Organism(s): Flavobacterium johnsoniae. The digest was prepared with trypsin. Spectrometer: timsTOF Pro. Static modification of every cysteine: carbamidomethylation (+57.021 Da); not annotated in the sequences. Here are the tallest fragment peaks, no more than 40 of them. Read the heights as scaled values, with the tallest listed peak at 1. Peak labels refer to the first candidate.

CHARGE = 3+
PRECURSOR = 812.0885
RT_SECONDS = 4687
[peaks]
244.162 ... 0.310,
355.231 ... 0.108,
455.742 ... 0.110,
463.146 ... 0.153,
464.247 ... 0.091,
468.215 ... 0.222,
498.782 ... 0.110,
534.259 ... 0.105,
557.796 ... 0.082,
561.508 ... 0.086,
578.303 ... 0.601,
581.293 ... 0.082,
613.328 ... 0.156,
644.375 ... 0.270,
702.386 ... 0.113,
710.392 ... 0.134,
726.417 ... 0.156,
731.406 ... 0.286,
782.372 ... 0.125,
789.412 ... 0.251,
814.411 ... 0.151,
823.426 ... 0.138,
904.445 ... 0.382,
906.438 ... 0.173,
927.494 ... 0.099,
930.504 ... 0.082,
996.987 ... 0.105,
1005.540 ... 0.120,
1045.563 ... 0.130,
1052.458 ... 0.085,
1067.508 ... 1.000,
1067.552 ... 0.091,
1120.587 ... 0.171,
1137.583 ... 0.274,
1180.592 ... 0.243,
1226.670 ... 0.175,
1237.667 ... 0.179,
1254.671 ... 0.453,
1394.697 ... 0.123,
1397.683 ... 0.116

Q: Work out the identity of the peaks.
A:
mz,ion
244.16,y2 +PK
702.39,y6
789.41,y7 +S
904.45,y8 +D
1067.51,y9 +Y
534.26,y9^2
1180.59,y10 +L
1394.70,y12 +DV
613.33,b6
726.42,b7 +L
927.49,b9 +NS
464.25,b9^2
578.30,b11^2 +ID
1254.67,b12 +V
823.43,b15^2 +LYD
996.99,b18^2 +SME
455.74,b9-NH3^2
1137.58,b11-H2O
814.41,b15-H2O^2
1226.67,a12

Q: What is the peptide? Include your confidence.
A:
#1 QGDKIALNSIDVLYDSMEVVPK (prob. 0.99)

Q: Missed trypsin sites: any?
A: Missed after K4; count 1.

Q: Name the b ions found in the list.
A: b6, b7, b9, b11, b12, b15 and b18.

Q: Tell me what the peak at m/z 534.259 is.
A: The signal at m/z 534.259 is annotated y9^2: the last 9 residues (YDSMEVVPK), charge 2+.

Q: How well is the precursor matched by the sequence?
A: Since the calculated m/z is 812.0893, the error works out to -1.0 ppm.